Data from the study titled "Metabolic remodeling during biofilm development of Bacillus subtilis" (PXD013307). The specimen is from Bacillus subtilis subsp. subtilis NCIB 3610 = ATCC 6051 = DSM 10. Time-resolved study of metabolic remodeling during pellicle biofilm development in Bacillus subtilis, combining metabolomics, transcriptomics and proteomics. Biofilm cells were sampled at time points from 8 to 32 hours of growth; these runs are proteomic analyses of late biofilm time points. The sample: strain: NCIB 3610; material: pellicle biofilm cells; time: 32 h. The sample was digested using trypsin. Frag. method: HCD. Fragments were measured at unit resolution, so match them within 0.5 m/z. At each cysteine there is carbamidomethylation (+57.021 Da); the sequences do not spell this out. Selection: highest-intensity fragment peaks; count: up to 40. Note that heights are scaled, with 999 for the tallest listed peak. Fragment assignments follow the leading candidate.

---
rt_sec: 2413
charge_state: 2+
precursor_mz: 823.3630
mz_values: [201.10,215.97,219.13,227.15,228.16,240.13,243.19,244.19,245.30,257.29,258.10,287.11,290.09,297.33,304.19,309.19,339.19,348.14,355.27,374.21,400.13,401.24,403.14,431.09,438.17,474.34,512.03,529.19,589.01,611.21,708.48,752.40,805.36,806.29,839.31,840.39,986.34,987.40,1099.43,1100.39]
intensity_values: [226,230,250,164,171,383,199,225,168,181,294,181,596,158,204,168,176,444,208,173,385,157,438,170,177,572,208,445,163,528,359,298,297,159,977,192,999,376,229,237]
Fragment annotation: {"304.19": "y2 +ER", "403.14": "y3 +V", "474.34": "y4 +A", "589.01": "y5 +D", "752.40": "y6 +Y", "839.31": "y7 +S", "986.34": "y8 +F", "1099.43": "y9 +L", "258.10": "b2 +EQ", "287.11": "y2-NH3", "240.13": "b2-H2O", "400.13": "b3-H2O", "529.19": "b4-H2O", "840.39": "y7 M+1", "987.40": "y8 M+1"}
ID: EQCELFSYDAVER (prob. 0.99)
Formula: C70H104N18O26S | Monoisotopic mass: 1644.7090 Da | Error: +1.5 ppm | Matched intensity: 50% | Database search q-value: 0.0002 | Taxon: Bacillus subtilis | Measured neutral mass: 1644.711 Da